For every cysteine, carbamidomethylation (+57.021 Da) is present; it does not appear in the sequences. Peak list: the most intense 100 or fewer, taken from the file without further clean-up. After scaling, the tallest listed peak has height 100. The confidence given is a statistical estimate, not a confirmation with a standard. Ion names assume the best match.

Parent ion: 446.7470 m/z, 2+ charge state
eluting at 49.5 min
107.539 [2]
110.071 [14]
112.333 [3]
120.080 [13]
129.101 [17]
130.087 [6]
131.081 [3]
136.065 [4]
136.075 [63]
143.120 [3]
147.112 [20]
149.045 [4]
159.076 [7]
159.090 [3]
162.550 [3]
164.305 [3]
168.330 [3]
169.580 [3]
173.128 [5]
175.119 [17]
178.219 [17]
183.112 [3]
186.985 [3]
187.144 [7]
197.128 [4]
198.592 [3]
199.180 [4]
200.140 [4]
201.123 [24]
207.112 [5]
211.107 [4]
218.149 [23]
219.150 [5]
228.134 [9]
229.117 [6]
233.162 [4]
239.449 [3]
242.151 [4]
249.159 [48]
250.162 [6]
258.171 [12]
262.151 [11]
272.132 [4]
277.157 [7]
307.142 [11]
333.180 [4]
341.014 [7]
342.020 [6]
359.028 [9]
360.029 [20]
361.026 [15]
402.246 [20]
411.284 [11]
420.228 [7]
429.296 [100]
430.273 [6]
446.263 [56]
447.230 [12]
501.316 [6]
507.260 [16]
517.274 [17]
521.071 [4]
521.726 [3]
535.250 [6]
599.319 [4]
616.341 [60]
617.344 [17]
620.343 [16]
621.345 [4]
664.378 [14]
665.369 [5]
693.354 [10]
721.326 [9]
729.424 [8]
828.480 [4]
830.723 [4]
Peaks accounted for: imm. Y (136.075), y1 (175.119), a2 (249.159), a2 isotope (250.162), y2-NH3 (272.132), b2 (277.157), y3 (402.246), y4 (517.274), y5-NH3 (599.319), y5 (616.341), y5 isotope (617.344), y6 (729.424)
First choice: YIVDLNR - 98%
Mods: none; Intensity explained: 30%; Cleavages seen: 5 of 6; Protein match: WASH complex subunit 5 (WASHC5, Q12768); Taxon: Homo sapiens; Observed mass: 891.479 Da; Order not shown by the fragments: L5-N6

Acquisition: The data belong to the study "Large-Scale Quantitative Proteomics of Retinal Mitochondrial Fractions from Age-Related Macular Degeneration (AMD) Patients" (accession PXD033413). In terms of species, the sample is from Homo sapiens. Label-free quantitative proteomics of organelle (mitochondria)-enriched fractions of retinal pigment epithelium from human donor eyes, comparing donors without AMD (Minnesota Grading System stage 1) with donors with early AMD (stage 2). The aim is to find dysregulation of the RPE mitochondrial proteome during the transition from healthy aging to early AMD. Sample details: material: retinal pigment epithelium, organelle-enriched fraction; clinical group: no AMD (Minnesota Grading System stage 1). The digestion used trypsin. Spectrometer: Orbitrap Fusion Lumos.